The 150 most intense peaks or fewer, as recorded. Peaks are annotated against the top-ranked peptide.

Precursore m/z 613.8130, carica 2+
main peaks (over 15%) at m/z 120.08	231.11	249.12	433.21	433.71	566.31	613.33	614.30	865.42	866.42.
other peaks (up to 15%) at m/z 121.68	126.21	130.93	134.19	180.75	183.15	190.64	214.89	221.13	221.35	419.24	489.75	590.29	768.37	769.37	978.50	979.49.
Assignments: immonium F at 120.08, a2 at 221.13, b2-H2O at 231.11, b2 at 249.12, y3 at 419.24, y7^2 at 433.21, y7^2 13C at 433.71, y8^2 at 489.75, y4 at 566.31, y6 at 768.37, y6 13C at 769.37, y7 at 865.42, y7 13C at 866.42, y8 at 978.50
Plausible peptides: {"FTLPSDFPFR": "99%"}
Elemental formula: C60H83N13O15
Precursor mass error: -1.4 ppm
Bonds covered: 5 of 9
Species: Caenorhabditis elegans
Precursor neutral mass: 1225.611 Da
Order taken from the database: F1-T2, S5-D6, P8-R10

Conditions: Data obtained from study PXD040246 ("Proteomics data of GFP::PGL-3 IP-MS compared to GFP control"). The material is from Caenorhabditis elegans. Experimental condition: material: embryos; treatment: heat stress (26 °C); extract: GFP-Trap immunoprecipitation. Proteins were cut into peptides with trypsin. Fragmentation by HCD; spectra measured on Orbitrap Exploris 480.